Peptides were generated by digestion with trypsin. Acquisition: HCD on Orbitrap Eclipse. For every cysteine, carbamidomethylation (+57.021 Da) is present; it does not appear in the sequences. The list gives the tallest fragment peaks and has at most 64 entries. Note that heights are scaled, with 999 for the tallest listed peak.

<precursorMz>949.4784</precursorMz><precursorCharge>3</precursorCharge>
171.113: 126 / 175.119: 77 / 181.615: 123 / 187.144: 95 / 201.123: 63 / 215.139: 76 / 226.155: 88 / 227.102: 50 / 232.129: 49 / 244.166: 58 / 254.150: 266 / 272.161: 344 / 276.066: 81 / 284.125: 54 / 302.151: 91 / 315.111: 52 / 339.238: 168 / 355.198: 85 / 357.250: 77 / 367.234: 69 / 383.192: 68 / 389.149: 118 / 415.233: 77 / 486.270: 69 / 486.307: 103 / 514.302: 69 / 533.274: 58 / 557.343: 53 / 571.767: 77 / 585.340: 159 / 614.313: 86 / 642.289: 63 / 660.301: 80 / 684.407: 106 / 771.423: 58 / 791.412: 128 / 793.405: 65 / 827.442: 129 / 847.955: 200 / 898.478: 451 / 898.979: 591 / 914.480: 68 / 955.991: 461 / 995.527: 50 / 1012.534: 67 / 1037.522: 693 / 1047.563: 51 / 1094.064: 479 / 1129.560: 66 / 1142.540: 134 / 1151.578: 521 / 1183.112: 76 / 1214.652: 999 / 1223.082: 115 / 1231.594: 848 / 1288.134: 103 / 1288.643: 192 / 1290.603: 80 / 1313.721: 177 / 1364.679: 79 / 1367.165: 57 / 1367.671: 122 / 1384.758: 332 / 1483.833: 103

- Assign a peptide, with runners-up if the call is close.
  1. LGTLCDLYDTLSITQSVIFCNTRR | confident, 99%

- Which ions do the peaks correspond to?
  b2 = 171.113, y1 = 175.119, int TL-CO = 187.144, int LS = 201.123, int TL = 215.139, a3 = 244.166, b3-H2O = 254.150, b3 = 272.161, int CD = 276.066, b4-H2O = 367.234, int LCD = 389.149, b6-H2O = 642.289, b6 = 660.301, y13^2+ = 791.412, y14^2+ = 847.955, y15^2+ = 898.478, y15^2+ M+1 = 898.979, y16^2+ = 955.991, y17^2+ = 1037.522, y18^2+ = 1094.064, y19^2+ = 1151.578, y20-NH3^2+ = 1223.082, y20^2+ = 1231.594, y21^2+ = 1288.134, y21^2+ M+1 = 1288.643, y11-NH3 = 1364.679, y23^2+ = 1367.165, y23^2+ M+1 = 1367.671